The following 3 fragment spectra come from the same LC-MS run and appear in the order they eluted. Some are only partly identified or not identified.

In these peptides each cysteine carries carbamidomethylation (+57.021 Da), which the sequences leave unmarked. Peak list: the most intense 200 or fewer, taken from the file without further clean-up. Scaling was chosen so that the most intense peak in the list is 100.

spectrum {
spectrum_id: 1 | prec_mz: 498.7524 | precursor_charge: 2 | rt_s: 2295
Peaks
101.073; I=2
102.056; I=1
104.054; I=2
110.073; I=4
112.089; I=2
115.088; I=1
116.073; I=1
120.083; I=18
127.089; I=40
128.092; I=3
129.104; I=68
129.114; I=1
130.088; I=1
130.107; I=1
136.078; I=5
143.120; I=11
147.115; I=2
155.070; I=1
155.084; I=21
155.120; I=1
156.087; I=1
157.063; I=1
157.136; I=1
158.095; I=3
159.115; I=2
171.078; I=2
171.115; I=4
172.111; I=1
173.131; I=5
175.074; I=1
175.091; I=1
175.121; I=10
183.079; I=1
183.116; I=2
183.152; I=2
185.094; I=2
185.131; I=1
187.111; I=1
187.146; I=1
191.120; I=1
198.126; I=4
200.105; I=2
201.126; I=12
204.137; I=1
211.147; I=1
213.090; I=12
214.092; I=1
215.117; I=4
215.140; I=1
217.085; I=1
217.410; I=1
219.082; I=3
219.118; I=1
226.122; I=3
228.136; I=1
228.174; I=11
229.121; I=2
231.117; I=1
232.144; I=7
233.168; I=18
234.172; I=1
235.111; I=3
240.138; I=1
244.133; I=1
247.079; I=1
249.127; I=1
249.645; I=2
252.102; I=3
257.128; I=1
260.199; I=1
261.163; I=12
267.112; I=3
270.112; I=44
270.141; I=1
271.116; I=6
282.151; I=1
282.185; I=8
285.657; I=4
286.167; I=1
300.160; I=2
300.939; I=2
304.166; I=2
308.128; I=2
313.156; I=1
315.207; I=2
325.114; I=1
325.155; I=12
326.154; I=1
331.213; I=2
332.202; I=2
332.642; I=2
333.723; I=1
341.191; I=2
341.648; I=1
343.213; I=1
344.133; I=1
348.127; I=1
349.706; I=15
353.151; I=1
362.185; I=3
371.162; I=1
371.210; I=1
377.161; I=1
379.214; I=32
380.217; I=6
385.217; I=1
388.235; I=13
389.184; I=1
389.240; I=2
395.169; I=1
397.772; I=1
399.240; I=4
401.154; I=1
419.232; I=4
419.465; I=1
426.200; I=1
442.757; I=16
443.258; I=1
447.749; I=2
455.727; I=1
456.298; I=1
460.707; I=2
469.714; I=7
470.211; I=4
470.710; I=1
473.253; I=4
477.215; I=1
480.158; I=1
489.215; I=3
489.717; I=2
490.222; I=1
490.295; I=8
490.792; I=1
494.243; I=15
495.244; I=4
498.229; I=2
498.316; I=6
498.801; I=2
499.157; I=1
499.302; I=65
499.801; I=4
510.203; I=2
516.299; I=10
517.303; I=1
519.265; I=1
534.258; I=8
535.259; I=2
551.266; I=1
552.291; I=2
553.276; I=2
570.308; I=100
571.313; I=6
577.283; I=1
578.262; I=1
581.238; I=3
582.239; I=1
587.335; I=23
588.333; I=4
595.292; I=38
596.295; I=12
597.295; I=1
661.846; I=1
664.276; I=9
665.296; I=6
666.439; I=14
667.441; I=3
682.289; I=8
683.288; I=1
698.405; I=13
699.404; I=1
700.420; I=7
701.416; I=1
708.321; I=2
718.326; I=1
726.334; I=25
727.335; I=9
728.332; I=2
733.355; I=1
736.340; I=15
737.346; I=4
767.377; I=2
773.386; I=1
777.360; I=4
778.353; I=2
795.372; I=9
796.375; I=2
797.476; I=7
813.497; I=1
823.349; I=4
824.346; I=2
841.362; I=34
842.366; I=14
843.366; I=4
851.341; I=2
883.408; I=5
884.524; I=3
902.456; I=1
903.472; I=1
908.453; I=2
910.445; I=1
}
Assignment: IFAMN(+0.98)GTNK [strong]
Labelled peaks: y1 (147.115), y4 (419.232), y5 (534.258), y6 (665.296), y8 (883.408), b2 (261.163), b3 (332.202), b5 (578.262), b7 (736.340), y1-H2O (129.104), y1-NH3 (130.088), y2-NH3 (244.133), b7-H2O (718.326), a2 (233.168), M immonium (104.054), F immonium (120.083), y1-H2O 13C (130.107), a2 13C (234.172), y5 13C (535.259), b7 13C (737.346)

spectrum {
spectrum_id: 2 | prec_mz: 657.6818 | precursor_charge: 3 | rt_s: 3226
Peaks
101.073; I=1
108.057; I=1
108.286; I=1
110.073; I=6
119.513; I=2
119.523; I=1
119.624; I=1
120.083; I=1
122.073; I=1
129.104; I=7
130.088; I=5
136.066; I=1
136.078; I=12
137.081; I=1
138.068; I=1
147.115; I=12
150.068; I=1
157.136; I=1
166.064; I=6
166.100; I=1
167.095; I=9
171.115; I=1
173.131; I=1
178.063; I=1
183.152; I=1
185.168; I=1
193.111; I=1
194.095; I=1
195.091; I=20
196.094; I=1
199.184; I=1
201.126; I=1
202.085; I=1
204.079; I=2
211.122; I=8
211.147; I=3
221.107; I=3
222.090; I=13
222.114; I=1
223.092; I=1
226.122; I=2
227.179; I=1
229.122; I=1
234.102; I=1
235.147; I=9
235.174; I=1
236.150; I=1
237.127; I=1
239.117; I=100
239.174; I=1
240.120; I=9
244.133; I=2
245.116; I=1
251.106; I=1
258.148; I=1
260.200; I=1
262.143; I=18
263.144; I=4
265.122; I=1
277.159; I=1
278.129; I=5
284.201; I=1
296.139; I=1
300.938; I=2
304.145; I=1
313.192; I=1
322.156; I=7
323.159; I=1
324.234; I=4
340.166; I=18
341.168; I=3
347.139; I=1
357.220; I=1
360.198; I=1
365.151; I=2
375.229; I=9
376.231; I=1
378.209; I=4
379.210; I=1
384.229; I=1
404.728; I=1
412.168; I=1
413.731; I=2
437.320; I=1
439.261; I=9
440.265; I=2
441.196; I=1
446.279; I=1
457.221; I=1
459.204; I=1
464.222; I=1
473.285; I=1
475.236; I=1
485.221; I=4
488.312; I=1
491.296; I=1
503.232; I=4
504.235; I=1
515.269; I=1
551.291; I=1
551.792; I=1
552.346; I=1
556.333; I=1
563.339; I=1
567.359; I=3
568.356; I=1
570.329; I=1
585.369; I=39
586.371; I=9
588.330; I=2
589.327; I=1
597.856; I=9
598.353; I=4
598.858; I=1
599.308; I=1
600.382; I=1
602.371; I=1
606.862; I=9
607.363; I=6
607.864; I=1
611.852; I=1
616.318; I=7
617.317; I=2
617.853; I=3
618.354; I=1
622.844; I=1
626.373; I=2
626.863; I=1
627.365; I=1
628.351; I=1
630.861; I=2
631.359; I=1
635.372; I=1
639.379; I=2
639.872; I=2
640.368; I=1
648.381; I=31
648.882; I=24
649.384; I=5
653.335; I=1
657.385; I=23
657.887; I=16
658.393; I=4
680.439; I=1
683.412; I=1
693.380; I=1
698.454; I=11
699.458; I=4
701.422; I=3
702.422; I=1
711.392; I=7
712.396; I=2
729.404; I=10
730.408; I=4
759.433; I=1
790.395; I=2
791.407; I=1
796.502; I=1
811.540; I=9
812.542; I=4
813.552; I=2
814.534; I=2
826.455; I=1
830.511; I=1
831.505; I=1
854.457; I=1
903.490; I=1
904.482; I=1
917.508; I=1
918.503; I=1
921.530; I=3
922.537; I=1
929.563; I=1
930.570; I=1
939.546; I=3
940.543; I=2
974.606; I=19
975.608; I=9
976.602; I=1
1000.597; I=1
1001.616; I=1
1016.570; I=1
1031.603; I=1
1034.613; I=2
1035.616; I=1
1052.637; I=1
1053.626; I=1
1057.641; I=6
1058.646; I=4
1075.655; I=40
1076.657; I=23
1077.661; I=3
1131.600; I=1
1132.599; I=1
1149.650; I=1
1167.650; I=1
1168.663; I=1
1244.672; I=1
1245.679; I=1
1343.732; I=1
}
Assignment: YVNSYVIDLIHTNYQK picked at isotope +1 [moderate]
Labelled peaks: y1 (147.115), y5 (653.335), y6 (790.395), y7 (903.490), y8 (1016.570), y9 (1131.600), y10 (1244.672), y10^2 (622.844), y11 (1343.732), y14^2 (854.457), b2 (263.144), b4 (464.222), y1-H2O (129.104), y1-NH3 (130.088), y2-NH3 (258.148), a2 (235.147), Q immonium (101.073), H immonium (110.073), Y immonium (136.078), Y immonium 13C (137.081), a2 13C (236.150), y9 13C (1132.599), y10 13C (1245.679)

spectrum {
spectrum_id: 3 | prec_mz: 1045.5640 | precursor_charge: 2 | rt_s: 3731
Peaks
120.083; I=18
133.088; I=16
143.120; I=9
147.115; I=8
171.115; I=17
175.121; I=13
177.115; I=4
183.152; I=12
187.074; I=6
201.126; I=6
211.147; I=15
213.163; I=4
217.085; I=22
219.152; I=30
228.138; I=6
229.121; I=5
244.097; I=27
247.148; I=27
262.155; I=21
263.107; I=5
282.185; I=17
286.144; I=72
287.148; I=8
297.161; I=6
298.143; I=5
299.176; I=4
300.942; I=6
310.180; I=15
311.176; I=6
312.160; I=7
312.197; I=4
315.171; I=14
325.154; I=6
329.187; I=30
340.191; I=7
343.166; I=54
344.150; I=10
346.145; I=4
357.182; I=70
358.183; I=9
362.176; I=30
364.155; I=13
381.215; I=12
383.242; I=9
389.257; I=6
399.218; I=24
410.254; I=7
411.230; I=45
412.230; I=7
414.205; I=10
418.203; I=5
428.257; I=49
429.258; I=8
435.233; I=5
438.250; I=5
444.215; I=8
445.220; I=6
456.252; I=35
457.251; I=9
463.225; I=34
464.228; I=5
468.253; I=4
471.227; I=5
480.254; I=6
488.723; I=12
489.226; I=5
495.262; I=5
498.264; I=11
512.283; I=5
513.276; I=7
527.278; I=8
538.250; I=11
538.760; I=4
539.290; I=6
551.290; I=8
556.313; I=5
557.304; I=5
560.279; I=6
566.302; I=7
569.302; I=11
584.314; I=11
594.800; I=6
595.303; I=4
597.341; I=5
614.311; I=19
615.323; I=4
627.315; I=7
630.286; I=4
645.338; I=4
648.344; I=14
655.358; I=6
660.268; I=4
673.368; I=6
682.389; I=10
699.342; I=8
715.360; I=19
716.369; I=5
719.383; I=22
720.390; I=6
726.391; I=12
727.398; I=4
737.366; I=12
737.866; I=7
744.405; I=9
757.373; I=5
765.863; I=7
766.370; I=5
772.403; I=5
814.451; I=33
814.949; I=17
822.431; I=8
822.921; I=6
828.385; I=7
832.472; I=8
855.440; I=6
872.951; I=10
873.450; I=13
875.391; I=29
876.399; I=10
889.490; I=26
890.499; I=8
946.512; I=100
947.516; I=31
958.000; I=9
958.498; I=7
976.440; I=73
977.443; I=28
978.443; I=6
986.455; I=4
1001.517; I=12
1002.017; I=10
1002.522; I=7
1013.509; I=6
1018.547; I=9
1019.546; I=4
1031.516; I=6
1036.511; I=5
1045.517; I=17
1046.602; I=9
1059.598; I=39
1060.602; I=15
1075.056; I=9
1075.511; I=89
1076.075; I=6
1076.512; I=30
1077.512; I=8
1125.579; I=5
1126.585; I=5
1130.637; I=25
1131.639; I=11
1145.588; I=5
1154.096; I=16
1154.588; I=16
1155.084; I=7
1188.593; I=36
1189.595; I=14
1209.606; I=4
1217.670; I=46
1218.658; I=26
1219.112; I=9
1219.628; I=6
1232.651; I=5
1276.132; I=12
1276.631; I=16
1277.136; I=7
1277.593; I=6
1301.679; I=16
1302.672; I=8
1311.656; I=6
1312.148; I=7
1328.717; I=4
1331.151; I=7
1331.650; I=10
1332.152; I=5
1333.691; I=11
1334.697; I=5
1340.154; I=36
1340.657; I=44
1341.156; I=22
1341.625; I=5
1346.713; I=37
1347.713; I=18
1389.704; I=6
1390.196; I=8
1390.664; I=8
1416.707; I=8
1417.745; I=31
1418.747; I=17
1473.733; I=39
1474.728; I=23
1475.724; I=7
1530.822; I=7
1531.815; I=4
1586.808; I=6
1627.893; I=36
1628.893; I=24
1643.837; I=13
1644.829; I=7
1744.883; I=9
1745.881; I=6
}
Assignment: VFDTPLAESAIGGLAN(-17.03)GLAYK [moderate]
Labelled peaks: y1 (147.115), y2 (310.180), y3 (381.215), y6 (648.344), y7 (719.383), y8 (832.472), y9 (889.490), y10 (946.512), y11 (1059.598), y12 (1130.637), y13 (1217.670), y14 (1346.713), y15 (1417.745), y17 (1627.893), y17^2 (814.451), b2 (247.148), b3 (362.176), b4 (463.225), b5 (560.279), b6 (673.368), b7 (744.405), b8 (873.450), b10 (1031.516), y12-NH3^2 (557.304), b6-H2O (655.358), b7-H2O (726.391), b8-H2O (855.440), b10-H2O (1013.509), a2 (219.152), a4 (435.233), IGG internal (228.138), PLA internal (282.185), AIGG internal (299.176), TPL internal (312.197), SAIG internal (329.187), FDT-H2O internal (346.145), FDT internal (364.155), PLAE internal (411.230), PLAES internal (498.264), PLAESA internal (569.302), F immonium (120.083), PLAE internal 13C (412.230), b4 13C (464.228), y7 13C (720.390), b7-H2O 13C (727.398), y17^2 13C (814.949), y9 13C (890.499), y10 13C (947.516), y11 13C (1060.602), y12 13C (1131.639), y14 13C (1347.713), y15 13C (1418.747), y17 13C (1628.893)

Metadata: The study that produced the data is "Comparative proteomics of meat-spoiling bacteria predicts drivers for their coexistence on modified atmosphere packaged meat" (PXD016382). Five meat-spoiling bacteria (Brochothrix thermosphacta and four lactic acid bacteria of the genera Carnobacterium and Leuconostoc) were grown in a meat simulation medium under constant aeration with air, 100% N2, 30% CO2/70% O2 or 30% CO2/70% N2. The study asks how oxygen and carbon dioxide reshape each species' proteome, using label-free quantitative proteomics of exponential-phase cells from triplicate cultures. Conditions of this sample: material: bacterial cells; medium: meat simulation medium; time: exponential growth phase. Peptides were produced with trypsin as the protease. For these measurements the instrument was Q Exactive HF-X and fragmentation was done by HCD.